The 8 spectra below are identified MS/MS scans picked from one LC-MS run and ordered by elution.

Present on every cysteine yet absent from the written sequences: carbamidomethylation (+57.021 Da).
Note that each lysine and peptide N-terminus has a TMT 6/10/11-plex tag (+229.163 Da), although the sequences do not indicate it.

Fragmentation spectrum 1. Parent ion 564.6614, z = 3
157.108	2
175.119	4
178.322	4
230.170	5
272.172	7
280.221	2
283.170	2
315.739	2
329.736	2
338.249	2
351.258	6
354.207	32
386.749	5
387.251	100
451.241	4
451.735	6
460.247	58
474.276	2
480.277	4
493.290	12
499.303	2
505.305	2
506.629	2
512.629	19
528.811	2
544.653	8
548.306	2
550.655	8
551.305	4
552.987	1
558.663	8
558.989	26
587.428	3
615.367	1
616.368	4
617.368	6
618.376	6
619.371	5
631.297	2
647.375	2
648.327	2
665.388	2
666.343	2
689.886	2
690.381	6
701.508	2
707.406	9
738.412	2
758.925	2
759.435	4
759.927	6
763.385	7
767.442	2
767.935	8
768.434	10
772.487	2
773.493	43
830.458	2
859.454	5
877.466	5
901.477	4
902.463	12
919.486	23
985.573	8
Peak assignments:
175.12  y1 +R
272.17  y2 +P
283.17  y4++ +HR
707.41  y6 +AA
354.21  y6++
919.49  y8 +PD
460.25  y8++
587.43  b1 +K
329.74  b2++ +A
773.49  b3 +D
387.25  b3++
985.57  b5 +PD
493.29  b5++
528.81  b6++ +A
759.44  b10++
157.11  y1-H2O
548.31  y4-NH3
690.38  y6-NH3
901.48  y8-H2O
902.46  y8-NH3
451.24  y8-H2O++
451.74  y8-NH3++
558.66  prec-H2O+++
558.99  prec-NH3+++
648.33  internal PDAAHR
230.17  cleaved tag
Putative peptide: KADPDAAHRPR (0.99)
Species: Homo sapiens | Order not fixed by the main ion series: P4-D5, H8-R9

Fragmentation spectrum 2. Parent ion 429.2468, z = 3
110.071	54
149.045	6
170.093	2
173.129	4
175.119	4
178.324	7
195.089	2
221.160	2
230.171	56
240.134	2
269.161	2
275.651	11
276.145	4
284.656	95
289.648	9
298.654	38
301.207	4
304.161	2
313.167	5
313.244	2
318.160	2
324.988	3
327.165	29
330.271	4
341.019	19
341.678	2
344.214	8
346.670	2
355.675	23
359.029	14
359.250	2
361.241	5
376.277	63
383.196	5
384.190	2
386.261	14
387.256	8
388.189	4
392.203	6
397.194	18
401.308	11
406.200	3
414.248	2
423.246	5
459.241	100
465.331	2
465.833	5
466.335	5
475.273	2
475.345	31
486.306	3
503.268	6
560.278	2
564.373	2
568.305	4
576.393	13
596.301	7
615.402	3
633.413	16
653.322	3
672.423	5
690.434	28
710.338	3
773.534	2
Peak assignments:
376.28  y1 +K
475.35  y2 +V
576.39  y3 +T
633.41  y4 +G
690.43  y5 +G
414.25  y6++ +H
344.21  b1 +N
459.24  b2 +D
596.30  b3 +H
298.65  b3++
653.32  b4 +G
327.17  b4++
710.34  b5 +G
355.68  b5++
406.20  b6++ +T
359.25  y1-NH3
615.40  y4-H2O
672.42  y5-H2O
289.65  b3-H2O++
318.16  b4-H2O++
346.67  b5-H2O++
397.19  b6-H2O++
568.31  a3
423.25  prec-H2O+++
195.09  internal HG
110.07  imm H
230.17  cleaved tag
Putative peptide: NDHGGTVK (0.99)
Species: Homo sapiens | Order not fixed by the main ion series: none

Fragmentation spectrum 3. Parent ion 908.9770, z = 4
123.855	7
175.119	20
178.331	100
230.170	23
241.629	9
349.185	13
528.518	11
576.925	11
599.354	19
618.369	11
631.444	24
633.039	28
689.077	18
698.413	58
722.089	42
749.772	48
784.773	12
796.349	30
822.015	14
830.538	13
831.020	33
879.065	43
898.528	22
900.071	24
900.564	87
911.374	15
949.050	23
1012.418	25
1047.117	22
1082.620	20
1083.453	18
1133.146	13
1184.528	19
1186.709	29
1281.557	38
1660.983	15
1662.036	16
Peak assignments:
175.12  y1 +R
349.19  y3 +SS
796.35  y8
911.37  y9 +D
1012.42  y10 +T
1083.45  y11 +A
1281.56  y13 +PT
898.53  b10++
599.35  b10+++
949.05  b11++ +T
633.04  b11+++
1047.12  b13++ +PV
698.41  b13+++
1082.62  b14++ +A
722.09  b14+++
1133.15  b15++ +T
784.77  b16+++ +S
230.17  cleaved tag
Putative peptide: QEKPAEKPAETPVATSPTATDSTSGDSSR (0.90)
Species: Homo sapiens | Order not fixed by the main ion series: Q1-E10, P12-V13, P17-T18, S22-D26

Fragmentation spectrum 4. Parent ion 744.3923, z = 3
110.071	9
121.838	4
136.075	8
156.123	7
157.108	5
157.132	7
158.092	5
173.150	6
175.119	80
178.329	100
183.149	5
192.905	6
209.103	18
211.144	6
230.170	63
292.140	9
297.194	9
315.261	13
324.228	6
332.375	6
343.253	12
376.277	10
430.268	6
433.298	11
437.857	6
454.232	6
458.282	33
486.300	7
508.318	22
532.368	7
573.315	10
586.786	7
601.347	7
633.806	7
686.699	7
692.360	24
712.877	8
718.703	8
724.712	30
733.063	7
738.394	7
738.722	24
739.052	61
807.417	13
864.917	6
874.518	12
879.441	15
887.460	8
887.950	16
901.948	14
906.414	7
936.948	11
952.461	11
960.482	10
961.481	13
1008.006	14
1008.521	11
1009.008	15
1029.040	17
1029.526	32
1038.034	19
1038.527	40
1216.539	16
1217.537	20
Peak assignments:
175.12  y1 +R
508.32  y6++
712.88  y9++ +YMD
887.46  y12++ +YGE
343.25  b1 +I
458.28  b2 +D
807.42  b5 +YGE
1216.54  b8 +YMD
1029.04  b13++
157.11  y1-H2O
158.09  y1-NH3
952.46  b6-H2O
315.26  a1
738.39  prec-H2O+++
738.72  prec-NH3+++
136.08  imm Y
230.17  cleaved tag
739.05  prec-NH3+++ iso1
1217.54  b8 iso1
Putative peptide: IDYGEYMDKNNVRR (0.90)
Species: Homo sapiens | Order not fixed by the main ion series: Y3-E5, Y6-D8, K9-R13

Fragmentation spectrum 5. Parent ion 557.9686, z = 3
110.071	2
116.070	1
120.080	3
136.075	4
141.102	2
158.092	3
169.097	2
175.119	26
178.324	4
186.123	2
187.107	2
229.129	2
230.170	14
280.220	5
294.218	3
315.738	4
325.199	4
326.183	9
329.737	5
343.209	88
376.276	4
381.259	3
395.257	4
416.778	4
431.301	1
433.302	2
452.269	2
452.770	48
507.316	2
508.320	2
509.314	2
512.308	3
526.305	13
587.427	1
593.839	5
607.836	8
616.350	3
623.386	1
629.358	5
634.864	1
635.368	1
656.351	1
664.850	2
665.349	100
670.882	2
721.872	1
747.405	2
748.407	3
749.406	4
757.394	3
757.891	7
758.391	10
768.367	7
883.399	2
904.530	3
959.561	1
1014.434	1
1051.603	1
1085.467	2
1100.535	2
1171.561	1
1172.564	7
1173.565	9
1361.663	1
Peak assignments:
175.12  y1 +R
343.21  y3 +PA
768.37  y6 +FYD
883.40  y7 +D
1014.43  y8 +M
1085.47  y9 +A
587.43  b1 +K
294.22  b1++
329.74  b2++ +A
395.26  b3++ +M
904.53  b4 +D
452.77  b4++
1051.60  b5 +F
526.31  b5++
607.84  b6++ +Y
665.35  b7++ +D
158.09  y1-NH3
229.13  y2-NH3
325.20  y3-H2O
326.18  y3-NH3
656.35  b7-H2O++
141.10  internal PA-CO
169.10  internal PA
120.08  imm F
136.08  imm Y
230.17  cleaved tag
Putative peptide: KAMDFYDPAR (0.99)
Species: Homo sapiens | Order not fixed by the main ion series: P8-A9

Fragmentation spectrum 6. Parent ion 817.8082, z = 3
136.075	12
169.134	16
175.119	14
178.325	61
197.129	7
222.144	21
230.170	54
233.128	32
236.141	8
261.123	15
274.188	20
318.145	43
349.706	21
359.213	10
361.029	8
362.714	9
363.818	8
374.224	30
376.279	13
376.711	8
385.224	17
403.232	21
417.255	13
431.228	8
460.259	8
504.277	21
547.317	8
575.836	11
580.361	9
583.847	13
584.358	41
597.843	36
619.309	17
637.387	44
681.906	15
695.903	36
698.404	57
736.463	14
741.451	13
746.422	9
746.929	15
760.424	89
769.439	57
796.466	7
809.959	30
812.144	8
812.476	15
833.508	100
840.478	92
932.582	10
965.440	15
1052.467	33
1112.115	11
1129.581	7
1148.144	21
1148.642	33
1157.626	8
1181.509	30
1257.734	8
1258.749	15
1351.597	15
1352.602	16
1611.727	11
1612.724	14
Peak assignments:
376.28  y1 +K
580.36  y3 +GF
637.39  y4 +G
736.46  y5 +V
833.51  y6 +P
417.26  y6++
932.58  y7 +V
1257.73  y10 +PVE
698.40  y15+++
359.21  b1 +E
460.26  b2 +T
547.32  b5++ +FEK
597.84  b6++ +T
695.90  b8++ +PV
760.42  b9++ +E
809.96  b10++ +V
812.14  prec-NH3+++
230.17  cleaved tag
812.48  prec-NH3+++ iso1
Putative peptide: ETFEKTPVEVPVGGFK (0.99)
Species: Homo sapiens | Order not fixed by the main ion series: F3-K5, P7-V8, G14-F15

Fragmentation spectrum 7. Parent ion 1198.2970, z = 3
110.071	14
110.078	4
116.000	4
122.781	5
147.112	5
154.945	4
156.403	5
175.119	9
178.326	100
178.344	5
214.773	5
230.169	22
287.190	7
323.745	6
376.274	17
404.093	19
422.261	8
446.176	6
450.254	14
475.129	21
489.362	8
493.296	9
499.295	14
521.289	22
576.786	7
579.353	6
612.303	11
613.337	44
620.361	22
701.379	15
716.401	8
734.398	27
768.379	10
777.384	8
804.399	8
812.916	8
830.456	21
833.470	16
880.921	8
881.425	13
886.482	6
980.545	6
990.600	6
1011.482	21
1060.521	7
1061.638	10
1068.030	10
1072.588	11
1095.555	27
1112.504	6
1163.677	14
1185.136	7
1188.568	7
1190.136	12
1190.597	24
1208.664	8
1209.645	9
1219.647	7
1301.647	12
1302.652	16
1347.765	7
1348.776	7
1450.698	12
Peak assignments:
376.27  y1 +K
489.36  y2 +L
990.60  y7
1061.64  y8 +A
1347.77  y11 +NAT
701.38  b4
576.79  b8++
612.30  b9++ +A
880.92  b14++
768.38  b12-NH3++
110.07  imm H
230.17  cleaved tag
881.43  b14++ iso1
1348.78  y11 iso1
Putative peptide: LWGDHGQEALESAHVCLINATATGTEILK (0.90)
Species: Homo sapiens | Order not fixed by the main ion series: L1-D4, H5-E8, L10-H14, V15-I18, N19-T21, T23-I27
Likely also present: GYAVNVFDIQQGFDNPQVR (2+), giving y1 175.12, b2 450.25, y4 499.30, b3 521.29, y5 613.34, b4 620.36, b5 734.40, b6 833.47, y9 1060.52, y10 1188.57

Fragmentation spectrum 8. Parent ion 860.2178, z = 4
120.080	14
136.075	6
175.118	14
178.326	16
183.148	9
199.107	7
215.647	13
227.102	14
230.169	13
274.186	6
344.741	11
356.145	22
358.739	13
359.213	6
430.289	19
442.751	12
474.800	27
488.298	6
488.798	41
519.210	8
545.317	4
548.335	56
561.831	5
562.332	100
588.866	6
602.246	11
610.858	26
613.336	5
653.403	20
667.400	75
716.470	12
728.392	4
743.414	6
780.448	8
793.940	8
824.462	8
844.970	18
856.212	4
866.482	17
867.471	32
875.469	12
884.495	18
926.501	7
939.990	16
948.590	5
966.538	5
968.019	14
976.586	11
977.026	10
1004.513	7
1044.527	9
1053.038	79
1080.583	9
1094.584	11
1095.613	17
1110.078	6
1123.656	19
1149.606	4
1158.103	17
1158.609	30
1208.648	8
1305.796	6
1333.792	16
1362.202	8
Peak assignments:
175.12  y1 +R
274.19  y2 +V
430.29  y3 +R
215.65  y3++
545.32  y4 +D
884.50  y7 +PLE
442.75  y7++
613.34  y10++ +QNV
743.41  y12++ +FI
793.94  y13++ +T
875.47  y14++ +Y
939.99  y15++ +E
1004.51  y16++ +E
1053.04  y17++ +P
1158.10  y19++ +PI
359.21  b1 +E
716.47  b2 +K
358.74  b2++
976.59  b4 +PY
488.80  b4++
1123.66  b5 +F
562.33  b5++
610.86  b6++ +P
1333.79  b7 +I
667.40  b7++
780.45  b9++ +PE
844.97  b10++ +E
926.50  b11++ +Y
977.03  b12++ +T
866.48  y7-H2O
867.47  y7-NH3
966.54  y8-NH3
1080.58  y9-NH3
1208.65  y10-NH3
1044.53  y17-NH3++
968.02  b12-H2O++
948.59  a4
1305.80  a7
199.11  internal PE-CO
227.10  internal PE
356.15  internal PEE
519.21  internal PEEY
120.08  imm F
136.08  imm Y
230.17  cleaved tag
1158.61  y19++ iso1
Putative peptide: EKPYFPIPEEYTFIQNVPLEDRVR (0.99)
Species: Homo sapiens | Order not fixed by the main ion series: P3-Y4, F13-I14, Q15-V17, P18-E20

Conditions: Sample species: Homo sapiens. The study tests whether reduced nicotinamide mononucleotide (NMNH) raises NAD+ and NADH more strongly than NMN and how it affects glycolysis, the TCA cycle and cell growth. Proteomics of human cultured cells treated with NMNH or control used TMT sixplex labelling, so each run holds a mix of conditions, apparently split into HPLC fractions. Experimental condition: material: cultured cells. The peptides come from proteins digested with trypsin. Instrument: Orbitrap Fusion Lumos, HCD.